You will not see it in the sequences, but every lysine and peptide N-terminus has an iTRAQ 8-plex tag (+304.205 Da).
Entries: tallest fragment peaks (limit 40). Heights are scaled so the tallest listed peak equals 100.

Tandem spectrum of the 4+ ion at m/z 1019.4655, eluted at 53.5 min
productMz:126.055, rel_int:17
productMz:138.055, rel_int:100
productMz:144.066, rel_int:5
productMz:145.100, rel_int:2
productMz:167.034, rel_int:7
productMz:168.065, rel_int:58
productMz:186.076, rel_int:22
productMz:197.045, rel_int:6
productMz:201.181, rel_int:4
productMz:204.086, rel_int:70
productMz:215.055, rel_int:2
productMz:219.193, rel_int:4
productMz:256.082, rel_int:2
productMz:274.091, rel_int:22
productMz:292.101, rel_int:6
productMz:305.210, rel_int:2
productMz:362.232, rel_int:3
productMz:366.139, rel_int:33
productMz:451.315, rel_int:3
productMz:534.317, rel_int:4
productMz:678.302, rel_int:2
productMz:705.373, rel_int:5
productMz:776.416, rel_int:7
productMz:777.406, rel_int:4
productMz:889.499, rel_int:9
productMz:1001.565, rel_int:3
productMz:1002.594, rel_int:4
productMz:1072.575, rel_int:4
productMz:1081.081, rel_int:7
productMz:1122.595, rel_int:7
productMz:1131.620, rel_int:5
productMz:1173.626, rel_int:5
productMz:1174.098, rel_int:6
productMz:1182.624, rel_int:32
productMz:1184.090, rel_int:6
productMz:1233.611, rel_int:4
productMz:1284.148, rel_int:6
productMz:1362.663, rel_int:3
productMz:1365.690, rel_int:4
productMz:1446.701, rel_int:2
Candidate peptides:
1. GTAGNALIEGASQLVGEN[Glycan:HexNAc4Hex5NeuAc1]R (prob. 90%)
Mass error: +2.9 ppm
Explained intensity: 74%
Backbone bonds with an ion: 6 of 18
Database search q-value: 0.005
Measured neutral mass: 4073.833 Da
Order taken from the database: T2-A3, G4-N5, I8-E9, G10-R19
Peak identities: 138.06 = HexNAc fragment oxonium | 144.07 = HexNAc fragment oxonium | 168.07 = HexNAc-2H2O oxonium | 186.08 = HexNAc-H2O oxonium | 204.09 = HexNAc oxonium | 274.09 = NeuAc-H2O oxonium | 292.10 = NeuAc oxonium | 305.21 = intact tag | 362.23 = b1 | 366.14 = HexHexNAc oxonium | 534.32 = b3 | 705.37 = b5 | 776.42 = b6 | 889.50 = b7 | 1081.08 = Y0^2 | 1131.62 = b9 | 1284.15 = Y2^2

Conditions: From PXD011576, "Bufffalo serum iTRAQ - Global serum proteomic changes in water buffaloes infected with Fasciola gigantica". Sample organism: Bos taurus. Conditions of this sample: material: serum; extract: abundant protein depletion (ProteoMiner), tryptic peptides. The digesting enzyme was trypsin. Instrument: LTQ Orbitrap (fragmentation by HCD).